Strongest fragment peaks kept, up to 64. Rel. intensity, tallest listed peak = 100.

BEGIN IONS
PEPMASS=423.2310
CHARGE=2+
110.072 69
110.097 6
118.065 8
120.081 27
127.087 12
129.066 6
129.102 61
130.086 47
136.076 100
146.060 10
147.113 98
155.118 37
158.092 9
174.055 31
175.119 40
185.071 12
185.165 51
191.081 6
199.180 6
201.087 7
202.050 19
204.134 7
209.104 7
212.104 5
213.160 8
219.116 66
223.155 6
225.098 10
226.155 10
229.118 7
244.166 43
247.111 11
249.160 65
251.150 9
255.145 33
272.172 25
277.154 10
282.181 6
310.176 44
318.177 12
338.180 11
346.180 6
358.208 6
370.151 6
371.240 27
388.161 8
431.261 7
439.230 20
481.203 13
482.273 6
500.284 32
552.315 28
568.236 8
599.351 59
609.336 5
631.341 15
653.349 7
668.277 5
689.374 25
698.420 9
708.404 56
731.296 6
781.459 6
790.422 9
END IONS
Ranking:
1. M[Oxidation]VVEVPR [0.99]
Mods: oxidation on M1; Formula: C36H64N10O11S; Theoretical neutral mass: 844.4477 Da; Error: -0.3 ppm; Share of listed intensity explained: 23%; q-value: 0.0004; Peptide ends: one end was not made by the enzyme
Assigned peaks: 175.119 -> y1, 272.172 -> y2, 371.240 -> y3, 500.284 -> y4, 599.351 -> y5, 698.420 -> y6, 247.111 -> b2, 346.180 -> b3, 158.092 -> y1-NH3, 255.145 -> y2-NH3, 482.273 -> y4-H2O, 282.181 -> b3-CH4SO, 219.116 -> a2

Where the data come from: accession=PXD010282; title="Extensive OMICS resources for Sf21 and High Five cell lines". Species listed for the study: Spodoptera frugiperda and Trichoplusia ni. Digest: trypsin. Where isotope peaks gave a fragment's charge, it was converted to its singly charged m/z.